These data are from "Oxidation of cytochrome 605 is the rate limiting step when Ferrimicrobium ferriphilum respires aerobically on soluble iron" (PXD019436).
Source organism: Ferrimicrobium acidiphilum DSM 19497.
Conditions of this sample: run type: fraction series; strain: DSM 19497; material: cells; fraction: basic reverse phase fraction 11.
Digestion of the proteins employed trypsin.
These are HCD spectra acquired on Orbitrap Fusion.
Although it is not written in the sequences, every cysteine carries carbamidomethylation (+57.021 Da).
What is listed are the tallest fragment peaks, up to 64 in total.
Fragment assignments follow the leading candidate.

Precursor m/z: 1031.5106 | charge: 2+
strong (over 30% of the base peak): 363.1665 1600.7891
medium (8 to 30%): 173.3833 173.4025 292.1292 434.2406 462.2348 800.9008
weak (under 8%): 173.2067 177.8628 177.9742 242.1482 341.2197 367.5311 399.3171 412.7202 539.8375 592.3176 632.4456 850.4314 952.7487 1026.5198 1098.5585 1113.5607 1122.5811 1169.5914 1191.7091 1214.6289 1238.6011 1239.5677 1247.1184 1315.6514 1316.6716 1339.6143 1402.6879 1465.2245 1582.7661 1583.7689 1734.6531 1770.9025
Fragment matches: y15 1600.7891, b3 363.1665, b2 292.1292, y15²⁺ 800.9008, b4 462.2348, a4 434.2406, y10 1113.5607, y12 1315.6514, y15-H2O iso1 1583.7689, y17 1770.9025, b12-NH3 1239.5677, y13 1402.6879, y15-H2O 1582.7661, internal IIN 341.2197, y16²⁺ 850.4314, y5 592.3176, y9 1026.5198, b13-H2O 1339.6143
Peptide call: YQAVPTSTTSYGTIINSMK (99%)
Molecular formula: C90H144N22O31S; Mass error: -1.1 ppm; Explained intensity: 72%; Protein match: Leucine-specific-binding protein (livK, A0A0D8FQH3); Protein positions: 219-237; Species: Ferrimicrobium acidiphilum